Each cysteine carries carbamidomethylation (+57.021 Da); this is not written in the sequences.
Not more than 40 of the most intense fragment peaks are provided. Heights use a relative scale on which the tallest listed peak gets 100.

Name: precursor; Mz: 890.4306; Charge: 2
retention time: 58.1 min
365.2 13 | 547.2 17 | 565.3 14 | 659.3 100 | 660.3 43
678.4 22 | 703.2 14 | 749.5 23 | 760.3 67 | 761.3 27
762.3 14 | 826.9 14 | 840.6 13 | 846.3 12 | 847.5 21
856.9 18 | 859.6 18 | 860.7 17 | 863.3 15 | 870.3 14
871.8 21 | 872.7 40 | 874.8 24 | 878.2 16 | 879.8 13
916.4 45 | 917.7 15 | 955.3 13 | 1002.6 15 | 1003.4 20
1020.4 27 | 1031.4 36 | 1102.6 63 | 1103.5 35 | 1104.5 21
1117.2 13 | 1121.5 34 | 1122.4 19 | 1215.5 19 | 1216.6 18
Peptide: SCGFLIADGVTPSNEGR
Reliability: 0.90
Modifications: only the fixed ones
Calculated mass: 1778.8257 Da
Mass error: +11.7 ppm
Intensity explained: 62%
Backbone bonds with an ion: 6 of 16
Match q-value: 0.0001
Peak identities: b5-18 at 547.2; b5 at 565.3; y6 at 659.3; y6 isotope at 660.3; b6 at 678.4; b7 at 749.5; y7 at 760.3; y7 isotope at 761.3; b8-18 at 846.3; y9 at 916.4; b10 at 1020.4; y10 at 1031.4; y11 at 1102.6; y11 isotope at 1103.5; b11 at 1121.5; b11 isotope at 1122.4; y12 at 1215.5; y12 isotope at 1216.6

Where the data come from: Cells washed in phosphate buffer, sonicated, proteins precipitated with 2D Clean-Up kit, resuspended in urea buffer; label-free LC-MS/MS on Orbitrap Fusion. Recorded for this sample: organism: Azotobacter chroococcum; strain: NCIMB 8003; material: cells. Protein cleavage by trypsin. Acquisition: CID on Orbitrap Fusion. The fragment scans are low resolution (about ±0.5 m/z).